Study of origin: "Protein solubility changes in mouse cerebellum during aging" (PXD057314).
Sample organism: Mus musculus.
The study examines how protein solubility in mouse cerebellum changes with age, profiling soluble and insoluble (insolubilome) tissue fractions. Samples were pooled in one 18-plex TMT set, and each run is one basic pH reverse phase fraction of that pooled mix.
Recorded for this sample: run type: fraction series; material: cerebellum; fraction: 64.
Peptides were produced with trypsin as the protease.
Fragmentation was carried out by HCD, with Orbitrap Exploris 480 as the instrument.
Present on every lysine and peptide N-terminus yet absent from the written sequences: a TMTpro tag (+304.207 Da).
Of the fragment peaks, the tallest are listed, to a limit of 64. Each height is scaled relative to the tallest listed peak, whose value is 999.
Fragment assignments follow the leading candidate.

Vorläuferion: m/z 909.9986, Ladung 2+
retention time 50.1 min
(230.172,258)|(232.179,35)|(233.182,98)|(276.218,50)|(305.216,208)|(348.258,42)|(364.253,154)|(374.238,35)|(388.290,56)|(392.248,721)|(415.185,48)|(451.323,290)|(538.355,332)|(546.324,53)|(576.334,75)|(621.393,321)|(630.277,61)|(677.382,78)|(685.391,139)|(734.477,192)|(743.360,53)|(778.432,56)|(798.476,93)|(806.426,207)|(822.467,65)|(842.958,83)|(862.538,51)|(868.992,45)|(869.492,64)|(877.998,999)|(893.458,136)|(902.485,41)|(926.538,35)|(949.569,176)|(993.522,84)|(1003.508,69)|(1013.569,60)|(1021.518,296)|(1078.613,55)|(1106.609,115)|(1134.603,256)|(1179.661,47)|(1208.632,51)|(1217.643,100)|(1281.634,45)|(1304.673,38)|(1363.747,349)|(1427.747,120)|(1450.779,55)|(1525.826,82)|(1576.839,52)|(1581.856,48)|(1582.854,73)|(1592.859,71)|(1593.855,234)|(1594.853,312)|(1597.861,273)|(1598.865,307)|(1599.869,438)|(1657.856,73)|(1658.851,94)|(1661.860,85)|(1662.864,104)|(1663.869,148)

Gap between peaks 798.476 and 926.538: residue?
The gap amounts to 128.062; the matching residue is glutamine (Q) at residue mass 128.059.

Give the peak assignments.
mz,ion
305.216,whole tag
364.253,a1
392.248,b1
415.185,internal PSTE
451.323,y1
538.355,y2
576.334,b3
621.393,y3-CH4SO
630.277,internal PSTESQ
677.382,b4
685.391,y3
734.477,y4-CH4SO
778.432,a5
798.476,y4
806.426,b5
862.538,y5-CH4SO
877.998,prec-CH4SO++
893.458,b6
926.538,y5
949.569,y6-CH4SO
993.522,a7
1003.508,b7-H2O
1013.569,y6
1021.518,b7
1078.613,y7-CH4SO
1106.609,a8
1134.603,b8
1179.661,y8-CH4SO
1217.643,b9-CH4SO
1281.634,b9
1304.673,b10-CH4SO
1363.747,y10-CH4SO
1427.747,y10

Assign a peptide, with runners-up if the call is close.
SPSTESQLM[Oxidation]SK
Assignment confidence: very strong, 99%